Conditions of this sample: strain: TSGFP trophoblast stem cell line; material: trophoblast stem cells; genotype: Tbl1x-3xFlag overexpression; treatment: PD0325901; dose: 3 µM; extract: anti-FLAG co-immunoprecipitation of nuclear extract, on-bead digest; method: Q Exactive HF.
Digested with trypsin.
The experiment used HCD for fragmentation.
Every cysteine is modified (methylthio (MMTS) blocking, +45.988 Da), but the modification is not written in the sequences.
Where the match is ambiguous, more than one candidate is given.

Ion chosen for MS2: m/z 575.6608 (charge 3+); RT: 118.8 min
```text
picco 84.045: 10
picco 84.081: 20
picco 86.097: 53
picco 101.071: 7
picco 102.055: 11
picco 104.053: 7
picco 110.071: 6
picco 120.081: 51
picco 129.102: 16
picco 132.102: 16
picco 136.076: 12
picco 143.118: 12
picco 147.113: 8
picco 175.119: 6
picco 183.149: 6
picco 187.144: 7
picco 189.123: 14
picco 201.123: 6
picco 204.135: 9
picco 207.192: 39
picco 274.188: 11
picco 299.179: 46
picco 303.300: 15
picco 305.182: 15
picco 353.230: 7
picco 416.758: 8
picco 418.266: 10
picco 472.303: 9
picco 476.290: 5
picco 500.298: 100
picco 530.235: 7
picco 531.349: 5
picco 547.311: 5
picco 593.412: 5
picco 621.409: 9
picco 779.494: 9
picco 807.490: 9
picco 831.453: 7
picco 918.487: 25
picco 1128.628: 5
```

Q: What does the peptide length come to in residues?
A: 16 residues.

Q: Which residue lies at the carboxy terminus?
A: K, that is, lysine.

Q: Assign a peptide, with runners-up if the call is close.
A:
#1 RPVFPPLSGDQLLTGK 0.99

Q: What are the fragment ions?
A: y1 at 147.113; y2 at 204.135; y3 at 305.182; y4 at 418.266; y5 at 531.349; y8 at 831.453; y9 at 918.487; y11 at 1128.628; b3 at 353.230; b4 at 500.298; b5++ at 299.179; b7 at 807.490; y1-H2O at 129.102; y4-NH3++ at 201.123; a4 at 472.303; a7 at 779.494; Imm-Q-NH3 at 84.045; Imm-K-NH3 at 84.081; Imm-L/I at 86.097; Imm-Q at 101.071; Imm-F at 120.081

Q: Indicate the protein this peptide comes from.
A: RNA-binding protein PNO1 (Pno1, Q9CPS7), residues 53 to 68.